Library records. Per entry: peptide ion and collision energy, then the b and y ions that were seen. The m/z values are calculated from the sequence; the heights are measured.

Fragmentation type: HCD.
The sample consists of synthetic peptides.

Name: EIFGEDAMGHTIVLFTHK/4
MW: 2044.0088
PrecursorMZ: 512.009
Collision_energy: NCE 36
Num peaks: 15
147.113 36 y_1+
243.134 26 b_2+
284.172 100 y_2+
385.219 55 y_3+
532.288 74 y_4+
548.319 19 y_9++
576.830 13 y_10++
642.350 28 y_11++
645.372 66 y_5+
735.382 48 y_13++
744.440 57 y_6+
828.414 21 y_15++
857.524 38 y_7+
958.572 46 y_8+
1152.652 15 y_10+

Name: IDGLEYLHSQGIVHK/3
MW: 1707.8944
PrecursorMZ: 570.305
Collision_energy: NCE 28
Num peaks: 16
147.113 22 y_1+
229.118 52 b_2+
284.172 13 y_2+
286.140 22 b_3+
383.240 9 y_3+
399.224 9 b_4+
453.251 9 y_8++
509.793 6 y_9++
591.325 22 y_10++
655.846 59 y_11++
691.330 7 b_6+
712.388 8 y_12++
740.899 96 y_13++
768.436 11 y_7+
798.412 100 y_14++
905.495 16 y_8+

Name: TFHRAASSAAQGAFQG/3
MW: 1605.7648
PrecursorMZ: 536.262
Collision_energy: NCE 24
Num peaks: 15
204.098 15 y_2+
249.123 1 b_2+
351.166 4 y_3+
429.714 4 b_8++
465.233 9 b_9++
500.752 10 b_10++
564.781 21 b_11++
593.292 94 b_12++
628.810 100 b_13++
684.358 2 b_6+
702.344 14 b_14++
749.358 2 y_8+
929.459 3 b_9+
1000.496 5 b_10+
1256.613 2 b_13+

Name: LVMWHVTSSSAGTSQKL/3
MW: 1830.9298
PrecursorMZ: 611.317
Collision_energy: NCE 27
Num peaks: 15
213.160 60 b_2+
260.197 11 y_2+
344.200 30 b_3+
475.287 11 y_4+
576.335 9 y_5+
633.357 63 y_6+
651.836 22 y_13++
704.394 22 y_7+
744.876 9 y_14++
791.426 10 y_8+
810.396 100 y_15++
859.930 33 y_16++
878.458 9 y_9+
965.490 21 y_10+
1066.537 26 y_11+